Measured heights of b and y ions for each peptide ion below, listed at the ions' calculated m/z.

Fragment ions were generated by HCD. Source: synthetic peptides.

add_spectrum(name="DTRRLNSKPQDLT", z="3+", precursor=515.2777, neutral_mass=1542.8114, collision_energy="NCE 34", productMz=np.array([120.066, 217.082, 233.150, 265.146, 378.709, 486.273, 534.799, 573.288, 586.325, 598.828, 656.342, 664.376, 712.884]), h=np.array([370, 37, 130, 37, 37, 352, 92, 37, 18, 888, 999, 18, 111]), assignment=["y1", "b2", "y2", "b4++", "b6++", "b8++", "b9++", "y5", "y10++", "b10++", "b11++", "y11++", "b12++"])

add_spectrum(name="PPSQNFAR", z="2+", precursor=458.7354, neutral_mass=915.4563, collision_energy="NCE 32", productMz=np.array([175.119, 195.113, 246.156, 282.145, 393.224, 410.203, 507.267, 524.246, 635.326, 671.315, 722.358, 742.352, 819.411]), h=np.array([140, 30, 20, 20, 50, 699, 100, 30, 140, 30, 529, 40, 999]), assignment=["y1", "b2", "y2", "b3", "y3", "b4", "y4", "b5", "y5", "b6", "y6", "b7", "y7"])

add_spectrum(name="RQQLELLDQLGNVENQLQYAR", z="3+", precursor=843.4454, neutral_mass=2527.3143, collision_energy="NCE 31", productMz=np.array([175.119, 246.156, 328.180, 409.219, 413.226, 441.264, 526.310, 537.278, 619.349, 650.362, 655.352, 754.415, 768.436, 778.421, 881.520, 892.464, 996.547, 1021.506, 1120.575, 1124.606, 1234.617, 1237.690, 1291.639, 1404.723, 1408.754, 1647.808]), h=np.array([410, 180, 50, 470, 110, 90, 150, 460, 50, 390, 669, 110, 879, 250, 949, 559, 430, 999, 340, 749, 170, 120, 559, 200, 80, 60]), assignment=["y1", "y2", "b5++", "y3", "b3", "b7++", "b4", "y4", "b10++", "y5", "b5", "b13++", "b6", "y6", "b7", "y7", "b8", "y8", "y9", "b9", "y10", "b10", "y11", "y12", "b12", "y14"])

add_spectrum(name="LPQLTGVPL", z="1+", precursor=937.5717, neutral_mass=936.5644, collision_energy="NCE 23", productMz=np.array([229.155, 339.203, 452.287, 553.334, 610.356, 709.424, 806.477]), h=np.array([10, 40, 30, 50, 50, 999, 10]), assignment=["y2", "b3", "b4", "b5", "b6", "b7", "b8"])

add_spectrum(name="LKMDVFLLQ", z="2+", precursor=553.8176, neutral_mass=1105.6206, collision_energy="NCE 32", productMz=np.array([147.076, 242.186, 260.160, 373.227, 488.254, 520.313, 587.322, 734.391, 847.475, 960.559]), h=np.array([999, 50, 390, 30, 80, 20, 90, 190, 290, 90]), assignment=["y1", "b2", "y2", "b3", "b4", "y4", "b5", "b6", "b7", "b8"])

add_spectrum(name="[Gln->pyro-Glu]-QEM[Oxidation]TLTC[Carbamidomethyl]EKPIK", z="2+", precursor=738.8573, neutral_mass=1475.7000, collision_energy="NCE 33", productMz=np.array([147.113, 241.082, 260.197, 357.250, 387.713, 388.117, 438.236, 485.345, 489.165, 494.778, 545.302, 602.249, 614.387, 618.820, 703.297, 774.418, 875.466, 988.550, 1089.597, 1330.602]), h=np.array([390, 50, 90, 849, 10, 939, 70, 320, 549, 70, 90, 90, 120, 60, 120, 410, 999, 290, 190, 20]), assignment=["y1", "b2", "y2", "y3", "y6++", "b3", "y7++", "y4", "b4", "y8++", "y9++", "b5", "y5", "y10++", "b6", "y6", "y7", "y8", "y9", "b11"])

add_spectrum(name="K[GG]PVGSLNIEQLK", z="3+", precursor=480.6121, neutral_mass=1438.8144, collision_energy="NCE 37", productMz=np.array([147.113, 260.197, 340.198, 388.255, 439.266, 496.288, 517.298, 583.320, 630.382, 696.404, 744.425, 810.447]), h=np.array([999, 559, 250, 220, 450, 130, 759, 969, 380, 260, 400, 310]), assignment=["y1", "y2", "b2", "y3", "b3", "b4", "y4", "b5", "y5", "b6", "y6", "b7"])

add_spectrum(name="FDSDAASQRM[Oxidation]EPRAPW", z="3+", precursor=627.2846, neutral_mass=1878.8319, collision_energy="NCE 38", productMz=np.array([205.097, 263.103, 302.150, 350.135, 373.187, 465.162, 529.288, 593.793, 626.341, 637.309, 672.828, 708.346, 755.383, 765.860, 809.376, 866.889, 902.419]), h=np.array([117, 701, 797, 53, 106, 32, 32, 21, 999, 85, 128, 213, 85, 64, 223, 117, 32]), assignment=["y1", "b2", "y2", "b3", "y3", "b4", "y4", "y9++", "y5", "y10++", "y11++", "y12++", "y6", "y13++", "y14++", "y15++", "y7"])

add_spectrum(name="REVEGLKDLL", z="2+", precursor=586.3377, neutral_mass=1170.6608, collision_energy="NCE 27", productMz=np.array([132.102, 245.186, 286.151, 360.213, 385.219, 406.735, 464.248, 488.308, 514.262, 520.790, 571.283, 658.413, 684.367, 812.462, 927.489]), h=np.array([70, 80, 10, 20, 30, 30, 999, 70, 90, 889, 60, 20, 440, 230, 170]), assignment=["y1", "y2", "b2", "y3", "b3", "b7++", "b8++", "y4", "b4", "b9++", "b5", "y6", "b6", "b7", "b8"])

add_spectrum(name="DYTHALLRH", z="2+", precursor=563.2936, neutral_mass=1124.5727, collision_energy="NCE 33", productMz=np.array([156.077, 279.098, 305.195, 312.178, 373.725, 380.145, 424.248, 425.262, 485.759, 505.780, 517.204, 538.346, 588.241, 609.383, 701.325, 746.442, 814.409, 847.490, 970.510]), h=np.array([999, 210, 160, 100, 639, 50, 370, 130, 140, 170, 120, 300, 130, 709, 50, 260, 20, 100, 70]), assignment=["y1", "b2", "y5++", "y2", "y6++", "b3", "y7++", "y3", "b8++", "y8++", "b4", "y4", "b5", "y5", "b6", "y6", "b7", "y7", "b8"])

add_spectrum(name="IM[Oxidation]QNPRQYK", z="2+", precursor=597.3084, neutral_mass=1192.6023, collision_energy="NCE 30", productMz=np.array([147.113, 261.127, 310.176, 389.185, 467.249, 503.228, 540.766, 691.389, 805.432, 884.441, 933.490]), h=np.array([410, 350, 160, 180, 340, 160, 869, 659, 420, 170, 999]), assignment=["y1", "b2", "y2", "b3", "y7++", "b4", "y8++", "y5", "y6", "b7", "y7"])